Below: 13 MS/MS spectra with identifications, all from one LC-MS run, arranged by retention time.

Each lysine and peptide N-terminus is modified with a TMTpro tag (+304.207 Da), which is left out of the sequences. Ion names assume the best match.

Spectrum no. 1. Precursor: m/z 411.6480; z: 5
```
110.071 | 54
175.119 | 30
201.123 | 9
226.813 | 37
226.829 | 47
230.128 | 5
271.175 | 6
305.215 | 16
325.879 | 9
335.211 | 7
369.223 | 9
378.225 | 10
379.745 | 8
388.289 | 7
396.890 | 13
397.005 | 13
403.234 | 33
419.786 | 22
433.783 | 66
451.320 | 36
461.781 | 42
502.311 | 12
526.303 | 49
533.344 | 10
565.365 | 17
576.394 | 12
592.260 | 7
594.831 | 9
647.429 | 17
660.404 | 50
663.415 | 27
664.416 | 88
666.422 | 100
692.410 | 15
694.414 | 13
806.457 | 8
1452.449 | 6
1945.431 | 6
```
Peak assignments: 175.119 y1 +R; 369.223 y3 +PP; 461.781 y8 2+; 526.303 y9 2+ +E; 594.831 y10 2+ +H; 396.890 y10 3+; 433.783 b2 2+ +EK; 502.311 b3 2+ +H; 335.211 b3 3+; 378.225 b4 3+ +E; 806.457 y7-NH3; 110.071 imm(H); 305.215 tag ion
Leading candidate: EKHEVALNRPPR (confidence 0.90)
Mods: only the fixed ones
Calculated monoisotopic mass: 2053.2042 Da
Explained intensity: 35%
Precursor neutral mass: 2053.204 Da

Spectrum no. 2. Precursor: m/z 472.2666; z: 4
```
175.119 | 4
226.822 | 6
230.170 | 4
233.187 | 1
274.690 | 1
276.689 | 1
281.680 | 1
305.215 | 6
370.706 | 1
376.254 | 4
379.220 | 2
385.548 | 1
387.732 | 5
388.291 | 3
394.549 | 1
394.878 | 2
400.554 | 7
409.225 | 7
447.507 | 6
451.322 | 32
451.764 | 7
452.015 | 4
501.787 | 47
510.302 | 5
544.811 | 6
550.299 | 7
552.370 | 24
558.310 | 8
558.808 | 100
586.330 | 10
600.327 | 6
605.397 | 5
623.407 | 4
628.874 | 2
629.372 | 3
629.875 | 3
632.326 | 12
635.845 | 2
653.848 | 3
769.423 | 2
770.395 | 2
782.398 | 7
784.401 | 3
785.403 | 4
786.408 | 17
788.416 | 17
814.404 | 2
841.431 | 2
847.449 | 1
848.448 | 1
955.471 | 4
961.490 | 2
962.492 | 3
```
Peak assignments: 451.322 y1 +K; 552.370 y2 +T; 276.689 y2 2+; 623.407 y3 +A; 376.254 b1 +A; 387.732 b4 2+ +NQR; 501.787 b6 2+ +LD; 558.808 b7 2+ +N; 632.326 b8 2+ +M[Oxidation]; 605.397 y3-H2O; 379.220 b4-NH3 2+; 550.299 b7-NH3 2+; 305.215 tag ion
Leading candidate: ANQRLDNM[Oxidation]ATK (confidence 0.99)
Mods: oxidation on M8
Calculated monoisotopic mass: 1885.0337 Da
Explained intensity: 59%
Precursor neutral mass: 1885.037 Da

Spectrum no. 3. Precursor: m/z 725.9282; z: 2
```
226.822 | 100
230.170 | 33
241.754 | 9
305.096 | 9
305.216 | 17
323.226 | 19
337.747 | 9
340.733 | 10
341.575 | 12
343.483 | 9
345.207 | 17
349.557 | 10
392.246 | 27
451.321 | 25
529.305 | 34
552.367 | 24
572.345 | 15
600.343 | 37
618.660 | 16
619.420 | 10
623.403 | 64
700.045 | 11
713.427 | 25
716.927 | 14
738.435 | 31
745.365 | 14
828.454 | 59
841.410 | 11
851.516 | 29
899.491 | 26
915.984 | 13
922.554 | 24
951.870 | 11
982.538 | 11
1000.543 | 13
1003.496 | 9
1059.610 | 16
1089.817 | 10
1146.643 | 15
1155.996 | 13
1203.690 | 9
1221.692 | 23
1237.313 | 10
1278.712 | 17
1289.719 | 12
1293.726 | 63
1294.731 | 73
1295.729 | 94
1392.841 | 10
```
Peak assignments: 451.321 y1 +K; 552.367 y2 +T; 623.403 y3 +A; 922.554 y6 +IEG; 1059.610 y7 +H; 392.246 b1 +S; 529.305 b2 +H; 828.454 b5 +IEG; 899.491 b6 +A; 1000.543 b7 +T; 716.927 precursor-H2O 2+; 305.216 tag ion
Leading candidate: SHIEGATK (confidence 0.95)
Mods: only the fixed ones
Calculated monoisotopic mass: 1449.8437 Da
Explained intensity: 29%
Precursor neutral mass: 1449.842 Da

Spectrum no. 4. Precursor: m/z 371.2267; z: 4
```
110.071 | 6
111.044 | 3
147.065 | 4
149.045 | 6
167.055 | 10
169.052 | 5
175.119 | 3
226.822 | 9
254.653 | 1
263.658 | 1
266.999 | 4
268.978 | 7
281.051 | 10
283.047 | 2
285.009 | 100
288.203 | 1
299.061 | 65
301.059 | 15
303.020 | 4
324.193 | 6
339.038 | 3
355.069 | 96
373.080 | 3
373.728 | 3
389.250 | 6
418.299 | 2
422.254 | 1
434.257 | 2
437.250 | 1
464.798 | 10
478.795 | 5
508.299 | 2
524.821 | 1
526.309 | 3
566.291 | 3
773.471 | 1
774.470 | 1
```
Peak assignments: 175.119 y1 +R; 288.203 y2 +L; 389.250 y3 +T; 526.309 y4 +H; 263.658 y4 2+; 524.821 y9 2+; 434.257 b1 +E; 324.193 b3 2+ +GR; 373.728 b4 2+ +V; 422.254 b5 2+ +P; 478.795 b6 2+ +L; 508.299 y4-H2O; 254.653 y4-H2O 2+; 110.071 imm(H)
Leading candidate: EGRVPLHTLR (confidence 0.90)
Mods: only the fixed ones
Calculated monoisotopic mass: 1480.8799 Da
Explained intensity: 10%
Precursor neutral mass: 1480.878 Da

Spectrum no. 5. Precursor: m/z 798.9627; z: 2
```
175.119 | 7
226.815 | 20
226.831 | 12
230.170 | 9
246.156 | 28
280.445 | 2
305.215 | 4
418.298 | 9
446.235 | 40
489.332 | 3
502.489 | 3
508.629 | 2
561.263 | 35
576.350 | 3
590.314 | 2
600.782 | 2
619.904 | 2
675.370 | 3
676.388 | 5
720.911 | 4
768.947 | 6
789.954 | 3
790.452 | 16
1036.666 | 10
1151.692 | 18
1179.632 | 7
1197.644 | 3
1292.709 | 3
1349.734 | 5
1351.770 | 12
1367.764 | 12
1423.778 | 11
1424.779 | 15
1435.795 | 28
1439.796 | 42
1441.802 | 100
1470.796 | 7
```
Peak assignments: 175.119 y1 +R; 246.156 y2 +A; 446.235 y4 +AE; 561.263 y5 +D; 1179.632 y8 +AKD; 590.314 y8 2+; 418.298 b1 +L; 489.332 b2 +A; 1036.666 b4 +KD; 1151.692 b5 +D; 576.350 b5 2+; 1351.770 b7 +AE; 676.388 b7 2+; 789.954 precursor-H2O 2+; 790.452 precursor-NH3 2+; 305.215 tag ion
Leading candidate: LAKDDAEAR (confidence 0.99)
Mods: only the fixed ones
Calculated monoisotopic mass: 1595.9128 Da
Explained intensity: 41%
Precursor neutral mass: 1595.911 Da

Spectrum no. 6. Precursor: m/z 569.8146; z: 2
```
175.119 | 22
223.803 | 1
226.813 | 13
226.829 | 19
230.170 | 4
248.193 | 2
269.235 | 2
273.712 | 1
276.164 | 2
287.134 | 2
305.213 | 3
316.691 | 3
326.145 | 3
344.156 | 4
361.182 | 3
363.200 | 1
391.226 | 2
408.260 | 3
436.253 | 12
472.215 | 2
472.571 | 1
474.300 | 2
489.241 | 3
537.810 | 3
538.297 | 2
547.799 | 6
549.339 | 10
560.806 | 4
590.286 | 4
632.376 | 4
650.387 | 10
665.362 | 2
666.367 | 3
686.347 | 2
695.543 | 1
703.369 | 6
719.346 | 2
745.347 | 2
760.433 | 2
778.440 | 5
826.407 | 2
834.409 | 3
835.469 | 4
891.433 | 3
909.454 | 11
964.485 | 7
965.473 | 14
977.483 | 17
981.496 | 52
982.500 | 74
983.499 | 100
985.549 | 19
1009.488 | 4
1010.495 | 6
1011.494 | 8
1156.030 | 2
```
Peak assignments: 175.119 y1 +R; 361.182 y3 +GE; 489.241 y4 +Q; 590.286 y5 +T; 703.369 y6 +L; 436.253 b1 +M; 549.339 b2 +L; 650.387 b3 +T; 778.440 b4 +Q; 835.469 b5 +G; 287.134 y2-NH3; 344.156 y3-NH3; 472.215 y4-NH3; 686.347 y6-NH3; 632.376 b3-H2O; 760.433 b4-H2O; 408.260 a1; 560.806 precursor-H2O 2+; 305.213 tag ion
Leading candidate: MLTQGER (confidence 0.99)
Mods: only the fixed ones
Calculated monoisotopic mass: 1137.6137 Da
Explained intensity: 21%
Precursor neutral mass: 1137.615 Da

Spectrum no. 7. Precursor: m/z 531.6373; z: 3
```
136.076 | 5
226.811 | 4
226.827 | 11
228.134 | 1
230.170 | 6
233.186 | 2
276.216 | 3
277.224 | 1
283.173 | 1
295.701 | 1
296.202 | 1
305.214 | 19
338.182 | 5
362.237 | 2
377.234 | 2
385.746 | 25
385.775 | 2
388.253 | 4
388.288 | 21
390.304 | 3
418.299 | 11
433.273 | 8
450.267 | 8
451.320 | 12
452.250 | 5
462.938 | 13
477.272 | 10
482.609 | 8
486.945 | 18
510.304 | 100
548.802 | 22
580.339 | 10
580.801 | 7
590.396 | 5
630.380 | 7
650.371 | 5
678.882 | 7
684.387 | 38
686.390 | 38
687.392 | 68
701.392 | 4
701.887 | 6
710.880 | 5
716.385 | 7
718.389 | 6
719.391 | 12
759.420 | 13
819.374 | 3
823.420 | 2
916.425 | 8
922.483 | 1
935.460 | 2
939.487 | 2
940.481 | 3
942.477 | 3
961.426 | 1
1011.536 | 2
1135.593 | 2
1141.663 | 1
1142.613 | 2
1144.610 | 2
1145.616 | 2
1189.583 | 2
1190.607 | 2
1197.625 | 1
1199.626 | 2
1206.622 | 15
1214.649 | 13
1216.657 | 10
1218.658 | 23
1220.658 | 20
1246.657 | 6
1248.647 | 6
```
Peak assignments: 451.320 y1 +K; 385.746 y3 2+ +YR; 450.267 y4 2+ +E; 1141.663 y6 +LE; 452.250 b1 +M[Oxidation]; 823.420 b4 +LEE; 590.396 y2-NH3; 295.701 y2-NH3 2+; 377.234 y3-NH3 2+; 1011.536 y5-NH3; 630.380 b3-CH4SO; 759.420 b4-CH4SO; 922.483 b5-CH4SO; 510.304 precursor-CH4SO 3+; 136.076 imm(Y); 305.214 tag ion
Leading candidate: M[Oxidation]LEEYRK (confidence 0.90)
Mods: oxidation on M1
Calculated monoisotopic mass: 1591.8889 Da
Explained intensity: 29%
Precursor neutral mass: 1591.890 Da

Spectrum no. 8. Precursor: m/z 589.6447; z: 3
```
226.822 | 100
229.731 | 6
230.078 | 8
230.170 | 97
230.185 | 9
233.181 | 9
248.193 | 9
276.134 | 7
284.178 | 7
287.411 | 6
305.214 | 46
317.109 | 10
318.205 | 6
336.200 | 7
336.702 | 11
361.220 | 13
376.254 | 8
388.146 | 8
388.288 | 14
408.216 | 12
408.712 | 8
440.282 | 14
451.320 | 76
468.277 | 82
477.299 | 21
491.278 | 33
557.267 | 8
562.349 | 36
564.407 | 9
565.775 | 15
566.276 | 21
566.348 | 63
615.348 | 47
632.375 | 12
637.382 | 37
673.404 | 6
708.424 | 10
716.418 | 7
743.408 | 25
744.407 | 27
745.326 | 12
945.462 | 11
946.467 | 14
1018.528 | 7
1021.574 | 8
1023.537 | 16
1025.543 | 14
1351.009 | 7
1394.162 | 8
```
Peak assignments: 451.320 y1 +K; 566.348 y2 +D; 637.382 y3 +A; 708.424 y4 +A; 468.277 b1 +Y; 615.348 b2 +F; 743.408 b3 +Q; 945.462 b5 +SD; 440.282 a1; 317.109 internal SDN; 388.146 internal SDNA; 305.214 tag ion
Leading candidate: YFQSDNAADK (confidence 0.99)
Mods: only the fixed ones
Calculated monoisotopic mass: 1765.9132 Da
Explained intensity: 41%
Precursor neutral mass: 1765.912 Da

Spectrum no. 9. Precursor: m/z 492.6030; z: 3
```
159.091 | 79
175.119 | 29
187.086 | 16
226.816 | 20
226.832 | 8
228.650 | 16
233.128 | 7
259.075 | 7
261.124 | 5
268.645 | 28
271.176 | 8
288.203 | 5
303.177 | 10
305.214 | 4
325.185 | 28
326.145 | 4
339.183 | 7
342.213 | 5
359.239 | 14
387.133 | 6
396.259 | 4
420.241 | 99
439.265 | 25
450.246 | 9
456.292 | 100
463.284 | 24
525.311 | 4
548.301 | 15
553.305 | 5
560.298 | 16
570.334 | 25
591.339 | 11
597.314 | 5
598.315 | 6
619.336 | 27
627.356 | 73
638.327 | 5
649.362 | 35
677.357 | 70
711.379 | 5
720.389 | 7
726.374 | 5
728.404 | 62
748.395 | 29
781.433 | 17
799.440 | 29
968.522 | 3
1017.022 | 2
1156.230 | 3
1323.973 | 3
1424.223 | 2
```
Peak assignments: 175.119 y1 +R; 288.203 y2 +L; 359.239 y3 +A; 456.292 y4 +P; 228.650 y4 2+; 570.334 y5 +N; 627.356 y6 +G; 728.404 y7 +T; 799.440 y8 +A; 420.241 b1 +D; 677.357 b3 +AW; 748.395 b4 +A; 271.176 y2-NH3; 342.213 y3-NH3; 439.265 y4-NH3; 553.305 y5-NH3; 711.379 y7-NH3; 781.433 y8-H2O; 463.284 a2; 649.362 a3; 159.091 imm(W); 305.214 tag ion
Leading candidate: DAWATGNPALR (confidence 0.99)
Mods: only the fixed ones
Calculated monoisotopic mass: 1474.7853 Da
Explained intensity: 74%
Precursor neutral mass: 1474.787 Da

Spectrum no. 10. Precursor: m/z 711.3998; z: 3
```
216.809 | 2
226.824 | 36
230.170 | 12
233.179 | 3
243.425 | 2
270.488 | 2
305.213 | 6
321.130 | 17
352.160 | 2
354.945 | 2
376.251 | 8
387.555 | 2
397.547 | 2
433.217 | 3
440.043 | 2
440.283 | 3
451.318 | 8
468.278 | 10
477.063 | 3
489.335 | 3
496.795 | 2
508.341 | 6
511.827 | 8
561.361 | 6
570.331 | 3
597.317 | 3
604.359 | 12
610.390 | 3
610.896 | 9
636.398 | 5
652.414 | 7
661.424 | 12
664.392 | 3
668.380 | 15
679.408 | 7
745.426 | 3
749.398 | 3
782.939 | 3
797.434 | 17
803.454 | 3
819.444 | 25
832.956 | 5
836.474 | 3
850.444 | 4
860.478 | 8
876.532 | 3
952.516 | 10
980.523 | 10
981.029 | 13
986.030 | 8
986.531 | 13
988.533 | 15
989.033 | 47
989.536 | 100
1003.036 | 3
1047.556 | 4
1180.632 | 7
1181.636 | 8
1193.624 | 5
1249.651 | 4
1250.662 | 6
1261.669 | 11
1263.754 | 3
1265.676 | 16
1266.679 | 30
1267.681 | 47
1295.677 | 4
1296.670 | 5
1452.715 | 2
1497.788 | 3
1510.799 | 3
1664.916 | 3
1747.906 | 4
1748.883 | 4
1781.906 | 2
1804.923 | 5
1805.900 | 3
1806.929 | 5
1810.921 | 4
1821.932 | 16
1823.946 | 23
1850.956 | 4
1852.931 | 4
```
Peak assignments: 451.318 y1 +K; 508.341 y2 +G; 636.398 y3 +Q; 836.474 y5 +AE; 496.795 y6 2+ +R; 668.380 y9 2+ +LTE; 1664.916 y12 +TID; 832.956 y12 2+; 468.278 b1 +Y; 797.434 b4 +TID; 819.444 y5-NH3; 664.392 b3-H2O; 440.283 a1; 305.213 tag ion
Leading candidate: YTIDLTERAEQGK (confidence 0.90)
Mods: only the fixed ones
Calculated monoisotopic mass: 2131.1770 Da
Explained intensity: 15%
Precursor neutral mass: 2131.178 Da
Probably co-isolated: AIDQAGIQFR/2 at m/z 711.90, with 489.335 b2; 604.359 b3; 803.454 b5; 860.478 b6; 1047.556 y9

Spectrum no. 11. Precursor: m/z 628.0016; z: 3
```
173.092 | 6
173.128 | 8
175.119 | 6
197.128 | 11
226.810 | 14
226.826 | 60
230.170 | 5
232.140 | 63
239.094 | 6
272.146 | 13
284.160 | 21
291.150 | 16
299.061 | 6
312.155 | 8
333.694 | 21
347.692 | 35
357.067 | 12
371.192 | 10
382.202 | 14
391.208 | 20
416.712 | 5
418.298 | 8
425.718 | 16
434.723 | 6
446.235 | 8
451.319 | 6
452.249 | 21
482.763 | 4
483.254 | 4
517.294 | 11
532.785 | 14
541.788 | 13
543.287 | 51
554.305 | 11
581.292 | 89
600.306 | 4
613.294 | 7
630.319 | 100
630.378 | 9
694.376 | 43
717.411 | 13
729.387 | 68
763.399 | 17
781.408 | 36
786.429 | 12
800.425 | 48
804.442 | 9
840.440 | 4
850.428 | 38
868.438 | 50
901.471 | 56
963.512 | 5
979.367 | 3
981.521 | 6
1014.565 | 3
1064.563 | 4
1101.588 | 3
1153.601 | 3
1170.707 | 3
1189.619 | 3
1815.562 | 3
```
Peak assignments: 175.119 y1 +R; 232.140 y2 +G; 446.235 y4 +VD; 543.287 y5 +P; 272.146 y5 2+; 630.319 y6 +S; 729.387 y7 +V; 800.425 y8 +A; 901.471 y9 +T; 1101.588 y11 +SL; 452.249 b1 +M[Oxidation]; 581.292 b2 +E; 694.376 b3 +L; 781.408 b4 +S; 868.438 b5 +S; 981.521 b6 +L; 1153.601 b8 +TA; 613.294 y6-NH3; 517.294 b2-CH4SO; 630.378 b3-CH4SO; 717.411 b4-CH4SO; 763.399 b4-H2O; 804.442 b5-CH4SO; 850.428 b5-H2O; 963.512 b6-H2O; 1064.563 b7-H2O; 840.440 a5; 173.092 internal TA; 197.128 internal PV; 284.160 internal VSP; 312.155 internal PVD
Leading candidate: M[Oxidation]ELSSLTAVSPVDGR (confidence 0.99)
Mods: oxidation on M1
Calculated monoisotopic mass: 1880.9838 Da
Explained intensity: 71%
Precursor neutral mass: 1880.983 Da

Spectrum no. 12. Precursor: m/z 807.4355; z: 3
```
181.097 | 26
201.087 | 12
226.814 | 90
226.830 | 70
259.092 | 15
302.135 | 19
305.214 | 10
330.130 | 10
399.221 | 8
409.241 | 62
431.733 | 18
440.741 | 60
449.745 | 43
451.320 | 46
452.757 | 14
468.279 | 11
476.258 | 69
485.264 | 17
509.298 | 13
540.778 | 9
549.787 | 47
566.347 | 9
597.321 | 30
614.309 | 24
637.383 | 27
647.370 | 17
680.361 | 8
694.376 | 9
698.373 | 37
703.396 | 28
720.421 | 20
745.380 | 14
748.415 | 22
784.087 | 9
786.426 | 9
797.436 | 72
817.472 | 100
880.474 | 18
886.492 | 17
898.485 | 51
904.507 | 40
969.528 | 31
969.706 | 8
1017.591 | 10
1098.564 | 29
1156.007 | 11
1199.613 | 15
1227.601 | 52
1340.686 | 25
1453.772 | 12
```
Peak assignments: 451.320 y1 +K; 566.347 y2 +D; 637.383 y3 +A; 468.279 b1 +Y; 597.321 b2 +E; 698.373 b3 +T; 797.436 b4 +V; 898.485 b5 +T; 969.528 b6 +A; 720.421 y4-CH4SO; 817.472 y5-CH4SO; 904.507 y6-CH4SO; 1017.591 y7-CH4SO; 680.361 b3-H2O; 880.474 b5-H2O; 305.214 tag ion
Leading candidate: YETVTAQELLSPM[Oxidation]ADK (confidence 0.90); alternatively YETVTAEQLLSPM[Oxidation]ADK (confidence 0.05)
Two adjacent residues could be the other way round.
Mods: oxidation on M13
Calculated monoisotopic mass: 2419.2802 Da
Explained intensity: 37%
Precursor neutral mass: 2419.285 Da

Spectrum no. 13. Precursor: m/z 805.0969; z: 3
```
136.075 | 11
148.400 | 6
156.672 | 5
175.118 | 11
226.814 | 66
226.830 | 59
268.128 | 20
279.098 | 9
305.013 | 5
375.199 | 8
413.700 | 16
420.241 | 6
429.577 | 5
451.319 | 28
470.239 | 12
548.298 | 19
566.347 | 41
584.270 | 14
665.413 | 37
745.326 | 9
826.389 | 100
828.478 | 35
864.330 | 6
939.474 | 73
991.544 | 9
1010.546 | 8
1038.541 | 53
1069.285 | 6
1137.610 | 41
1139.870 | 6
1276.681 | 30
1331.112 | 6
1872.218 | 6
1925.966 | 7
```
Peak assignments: 451.319 y1 +K; 566.347 y2 +D; 665.413 y3 +V; 828.478 y4 +Y; 991.544 y5 +Y; 1276.681 y8 +PST; 420.241 b1 +D; 548.298 b3 +GA; 826.389 b5 +YD; 939.474 b6 +L; 1038.541 b7 +V; 1137.610 b8 +V; 1010.546 a7; 279.098 internal YD; 136.075 imm(Y)
Leading candidate: DGAYDLVVPSTYYVDK (confidence 0.99)
Mods: only the fixed ones
Calculated monoisotopic mass: 2412.2710 Da
Explained intensity: 65%
Precursor neutral mass: 2412.269 Da

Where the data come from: enzyme=trypsin. Source instrument: Orbitrap Fusion Lumos.